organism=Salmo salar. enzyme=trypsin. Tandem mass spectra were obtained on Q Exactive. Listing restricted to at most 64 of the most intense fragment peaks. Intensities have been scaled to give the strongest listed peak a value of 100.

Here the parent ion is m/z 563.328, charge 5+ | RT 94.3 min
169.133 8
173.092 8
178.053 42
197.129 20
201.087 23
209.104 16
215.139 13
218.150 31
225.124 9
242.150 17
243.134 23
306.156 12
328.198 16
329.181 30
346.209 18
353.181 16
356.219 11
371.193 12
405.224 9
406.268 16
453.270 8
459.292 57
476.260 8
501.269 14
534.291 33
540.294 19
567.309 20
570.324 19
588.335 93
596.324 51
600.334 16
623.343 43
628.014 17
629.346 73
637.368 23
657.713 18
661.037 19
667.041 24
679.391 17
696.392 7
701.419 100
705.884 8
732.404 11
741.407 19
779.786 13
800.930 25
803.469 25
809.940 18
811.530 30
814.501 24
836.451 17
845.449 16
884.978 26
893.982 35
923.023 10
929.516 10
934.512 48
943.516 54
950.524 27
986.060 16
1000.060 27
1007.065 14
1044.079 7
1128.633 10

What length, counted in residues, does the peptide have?
26 residues.

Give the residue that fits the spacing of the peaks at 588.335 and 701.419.
The interval measures 113.084 and matches leucine or isoleucine (L/I), residue mass 113.084.

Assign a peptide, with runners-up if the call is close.
VPAHAVITRPETRGDVVSILLELQAK (prob. 0.99)

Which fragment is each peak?
| m/z | ion |
|---|---|
| 218.150 | y2 +AK |
| 346.209 | y3 +Q |
| 459.292 | y4 +L |
| 588.335 | y5 +E |
| 701.419 | y6 +L |
| 814.501 | y7 +L |
| 779.786 | y21+++ |
| 803.469 | y22+++ +A |
| 197.129 | b2 +VP |
| 405.224 | b4 +AH |
| 476.260 | b5 +A |
| 800.930 | b15++ |
| 534.291 | b15+++ |
| 567.309 | b16+++ +V |
| 600.334 | b17+++ +V |
| 943.516 | b18++ +S |
| 629.346 | b18+++ |
| 1000.060 | b19++ +I |
| 667.041 | b19+++ |
| 328.198 | y3-H2O |
| 329.181 | y3-NH3 |
| 570.324 | y5-H2O |
| 169.133 | a2 |
| 209.104 | internal-AH |
| 215.139 | internal-IT |
| 225.124 | internal-LE-H2O |
| 242.150 | internal-LQ |
| 243.134 | internal-LE |
| 306.156 | internal-PAH |
| 353.181 | internal-ELQ-H2O |
| 356.219 | internal-LLE |
| 371.193 | internal-ELQ |

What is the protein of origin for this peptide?
Serotransferrin-1 (tf1, P80426), residues 588 to 613; number of other genes with the same peptide: 3.

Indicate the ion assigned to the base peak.
You are looking at y6 at m/z 701.419, which corresponds to the last 6 residues (LELQAK), charge 1+.

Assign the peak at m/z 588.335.
The ion y5 gives the peak at m/z 588.335; it corresponds to the last 5 residues (ELQAK), charge 1+.